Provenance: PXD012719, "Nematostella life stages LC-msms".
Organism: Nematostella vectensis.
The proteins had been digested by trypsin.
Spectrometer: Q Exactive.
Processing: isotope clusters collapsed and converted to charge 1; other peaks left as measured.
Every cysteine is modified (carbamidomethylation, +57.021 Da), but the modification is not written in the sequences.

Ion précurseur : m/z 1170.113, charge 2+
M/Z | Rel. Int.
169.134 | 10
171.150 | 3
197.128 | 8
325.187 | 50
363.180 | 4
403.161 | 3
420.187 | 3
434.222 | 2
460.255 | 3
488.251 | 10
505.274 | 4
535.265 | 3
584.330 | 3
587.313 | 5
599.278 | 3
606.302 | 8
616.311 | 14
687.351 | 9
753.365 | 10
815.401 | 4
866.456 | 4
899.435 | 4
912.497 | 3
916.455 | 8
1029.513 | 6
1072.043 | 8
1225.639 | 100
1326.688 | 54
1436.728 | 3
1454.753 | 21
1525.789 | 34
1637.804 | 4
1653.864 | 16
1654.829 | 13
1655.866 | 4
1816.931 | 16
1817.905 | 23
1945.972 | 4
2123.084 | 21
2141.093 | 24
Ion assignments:
y3: 363.180
y4: 434.222
y5: 535.265
y6: 606.302
y7: 753.365
y8: 866.456
y9: 1029.513
y11: 1225.639
y12: 1326.688
y13: 1454.753
y14: 1525.789
y15: 1653.864
y16: 1816.931
y19: 2141.093
y13-18: 1436.728
y19-18: 2123.084
a2: 171.150
internal-VP-28: 169.134
internal-VP: 197.128
internal-PVQ: 325.187
internal-QYQ: 420.187
internal-PVQY: 488.251
internal-PVQYQ: 616.311
internal-PVQYQA: 687.351
Call: VVPVQYQAQTPVYLFATAGMR, 99%
PTMs: none
Calculated mass: 2338.2144 Da
Bonds covered: 14 of 20
From protein: Uncharacterized protein (NEMVEDRAFT_v1g236715, A7RX67)
Position in protein: 98-118
Observed mass: 2338.211 Da
Stretches of unproven order: P3-Q5, P11-V12, G19-R21